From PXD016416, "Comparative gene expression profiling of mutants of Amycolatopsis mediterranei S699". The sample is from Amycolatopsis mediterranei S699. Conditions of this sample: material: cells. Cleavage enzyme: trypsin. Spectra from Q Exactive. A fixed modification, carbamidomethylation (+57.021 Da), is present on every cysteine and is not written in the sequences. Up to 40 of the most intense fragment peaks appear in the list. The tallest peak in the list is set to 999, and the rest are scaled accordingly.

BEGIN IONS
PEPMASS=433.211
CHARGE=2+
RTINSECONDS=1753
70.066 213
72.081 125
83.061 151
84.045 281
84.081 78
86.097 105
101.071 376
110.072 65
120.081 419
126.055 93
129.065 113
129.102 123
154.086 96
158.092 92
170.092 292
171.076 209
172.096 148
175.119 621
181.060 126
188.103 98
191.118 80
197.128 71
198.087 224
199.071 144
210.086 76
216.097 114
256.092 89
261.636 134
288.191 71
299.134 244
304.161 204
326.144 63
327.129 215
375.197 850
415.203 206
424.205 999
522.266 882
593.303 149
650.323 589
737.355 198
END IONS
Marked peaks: 84.045 Imm-E-H2O, 101.071 a(1), 120.081 Imm-F, 129.065 int GA, 158.092 y(1)-NH3, 175.119 y(1), 188.103 a(2), 198.087 b(2)-H2O, 199.071 b(2)-NH3, 216.097 b(2), 256.092 b(3)-NH3, 261.636 y(4)^2, 304.161 y(2), 326.144 b(4)-H2O, 327.129 b(4)-NH3, 375.197 y(3), 424.205 precursor-H2O^2, 522.266 y(4), 593.303 y(5), 650.323 y(6), 737.355 y(7)
Proposed peptide: QSGAFAER
Assignment confidence: near certain, 99%
Runners-up: none
Mods: none; Intensity explained: 73%; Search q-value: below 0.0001; From protein: Large ribosomal subunit assembly factor BipA (bipA, A0A9R0P5I1); Position in protein: 44-51; Organism: Amycolatopsis mediterranei; Neutral mass: 864.407 Da; Residues whose order the peaks leave open: none